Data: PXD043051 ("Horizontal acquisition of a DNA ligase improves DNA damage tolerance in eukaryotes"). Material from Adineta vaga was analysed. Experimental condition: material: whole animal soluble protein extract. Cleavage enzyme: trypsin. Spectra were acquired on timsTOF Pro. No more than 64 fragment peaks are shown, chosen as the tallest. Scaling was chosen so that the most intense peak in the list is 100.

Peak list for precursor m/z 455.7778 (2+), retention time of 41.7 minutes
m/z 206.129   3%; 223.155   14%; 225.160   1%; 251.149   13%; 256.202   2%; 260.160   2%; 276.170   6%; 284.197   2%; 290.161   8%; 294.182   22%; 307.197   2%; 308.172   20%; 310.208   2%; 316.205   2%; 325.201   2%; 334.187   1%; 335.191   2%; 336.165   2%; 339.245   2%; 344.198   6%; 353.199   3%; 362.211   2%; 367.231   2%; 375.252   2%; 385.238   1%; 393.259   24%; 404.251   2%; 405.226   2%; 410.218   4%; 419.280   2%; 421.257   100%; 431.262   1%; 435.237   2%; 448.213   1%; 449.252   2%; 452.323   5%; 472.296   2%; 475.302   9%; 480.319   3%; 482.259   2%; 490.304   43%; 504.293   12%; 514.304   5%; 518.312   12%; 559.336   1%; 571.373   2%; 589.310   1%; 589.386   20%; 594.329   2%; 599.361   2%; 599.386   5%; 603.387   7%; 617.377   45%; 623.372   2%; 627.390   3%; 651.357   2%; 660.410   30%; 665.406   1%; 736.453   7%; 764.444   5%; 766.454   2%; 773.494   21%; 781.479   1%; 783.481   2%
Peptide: HLGLPVFK
Match probability: 0.65
Other possibilities: HIGLPVFK [0.35]
These differ only by I and L, which have the same mass.
Fragment ions (first sequence): 223.16 a2, 251.15 b2, 276.17 y2-H2O, 284.20 internal LGL, 290.16 b3-H2O, 294.18 y2, 308.17 b3, 344.20 internal PVF, 367.23 internal GLPV, 393.26 a4, 421.26 b4, 472.30 y4-H2O, 490.30 y4, 518.31 b5, 589.39 a6, 599.36 b6-H2O, 603.39 y5, 617.38 b6, 660.41 y6, 736.45 a7, 764.44 b7, 773.49 y7